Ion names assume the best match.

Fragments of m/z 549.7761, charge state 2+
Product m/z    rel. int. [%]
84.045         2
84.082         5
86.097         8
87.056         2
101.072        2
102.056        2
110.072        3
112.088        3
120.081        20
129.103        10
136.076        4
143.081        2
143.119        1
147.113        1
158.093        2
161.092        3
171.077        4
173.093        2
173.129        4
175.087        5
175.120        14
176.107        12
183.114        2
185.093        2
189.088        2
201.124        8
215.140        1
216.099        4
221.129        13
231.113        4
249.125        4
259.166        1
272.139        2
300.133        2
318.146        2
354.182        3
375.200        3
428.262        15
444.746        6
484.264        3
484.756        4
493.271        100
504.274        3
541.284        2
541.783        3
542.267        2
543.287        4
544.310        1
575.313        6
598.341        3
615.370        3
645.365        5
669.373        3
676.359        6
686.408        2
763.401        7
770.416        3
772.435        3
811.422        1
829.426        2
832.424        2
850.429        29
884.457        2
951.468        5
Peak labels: 84.045 E-H2O immonium; 86.097 L/I immonium; 102.056 E immonium; 112.088 R-NH3 immonium; 120.081 F immonium; 158.093 y1-NH3; 175.120 y1; 221.129 a2; 231.113 b2-H2O; 249.125 b2; 318.146 b3-H2O; 504.274 y4; 575.313 y5; 676.359 y6; 763.401 y7; 832.424 y8-H2O; 850.429 y8; 951.468 y9
Top hit: FTSSTASIER - 0.99
Modifications: none
Molecular formula: C46H75N13O18
Calculated monoisotopic mass: 1097.5353 Da
Mass error: +2.1 ppm
Source protein: Glutamine and serine-rich protein 1 (QSER1, Q2KHR3)
Position in protein: 171-180
Measured neutral mass: 1097.538 Da
Residues the ladder does not order: S7-E9

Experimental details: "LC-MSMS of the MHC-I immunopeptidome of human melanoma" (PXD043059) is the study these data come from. The material is from Homo sapiens. Recorded for this sample: extract: MHC class I immunoprecipitated peptides. Note that the peptides were measured with no protease digestion. Instrument of acquisition: orbitrap.